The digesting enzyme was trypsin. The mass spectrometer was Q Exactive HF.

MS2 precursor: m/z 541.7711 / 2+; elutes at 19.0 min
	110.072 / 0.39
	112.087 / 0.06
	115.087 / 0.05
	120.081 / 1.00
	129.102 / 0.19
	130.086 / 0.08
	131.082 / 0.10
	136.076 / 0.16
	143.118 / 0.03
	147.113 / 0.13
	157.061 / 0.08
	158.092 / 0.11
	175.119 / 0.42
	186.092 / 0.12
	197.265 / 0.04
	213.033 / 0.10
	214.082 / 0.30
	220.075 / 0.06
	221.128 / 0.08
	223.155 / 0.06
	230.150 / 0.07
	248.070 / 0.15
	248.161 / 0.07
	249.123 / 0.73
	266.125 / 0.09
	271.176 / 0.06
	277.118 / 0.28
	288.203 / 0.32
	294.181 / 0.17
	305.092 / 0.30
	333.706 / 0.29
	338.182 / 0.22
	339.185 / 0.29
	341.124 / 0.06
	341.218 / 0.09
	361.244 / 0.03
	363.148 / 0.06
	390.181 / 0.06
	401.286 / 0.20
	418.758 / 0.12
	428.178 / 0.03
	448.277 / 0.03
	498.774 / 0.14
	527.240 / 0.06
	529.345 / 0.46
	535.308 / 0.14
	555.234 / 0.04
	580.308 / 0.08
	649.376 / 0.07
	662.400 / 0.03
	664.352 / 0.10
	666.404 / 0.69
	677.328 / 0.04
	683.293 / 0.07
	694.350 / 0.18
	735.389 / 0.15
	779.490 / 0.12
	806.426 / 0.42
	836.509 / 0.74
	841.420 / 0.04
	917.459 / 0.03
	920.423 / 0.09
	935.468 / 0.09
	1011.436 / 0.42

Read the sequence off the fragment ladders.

At charge 2+, a precursor m/z of 541.7711 gives a neutral mass of 1081.528 Da.

y series read C-terminus first; origin at water plus a proton (19.018):
y1 147.113: +128.095 = K
y2 248.161: +101.048 = T
y3 361.244: +113.083 = L/I
y4 448.277: +87.033 = S
y5 535.308: +87.031 = S
y6 664.352: +129.044 = E
y7 735.389: +71.037 = A
y8 806.426: +71.037 = A
y9 935.468: +129.042 = E
MH+ exceeds the last y ion by 147.07, corresponding to F

The peptide FEAAESSLTK is the match, with a theoretical mass of 1081.529 Da. Caveat: nothing in these steps tells L from I.

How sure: confident
Fragment ions: {"120.081": "immonium F", "249.123": "a2", "806.426": "y8", "277.118": "b2", "129.102": "y1-H2O", "735.389": "y7", "535.308": "y5", "147.113": "y1", "664.352": "y6", "935.468": "y9", "130.086": "y1-NH3", "248.161": "y2", "230.150": "y2-H2O", "361.244": "y3", "917.459": "y9-H2O", "448.277": "y4"}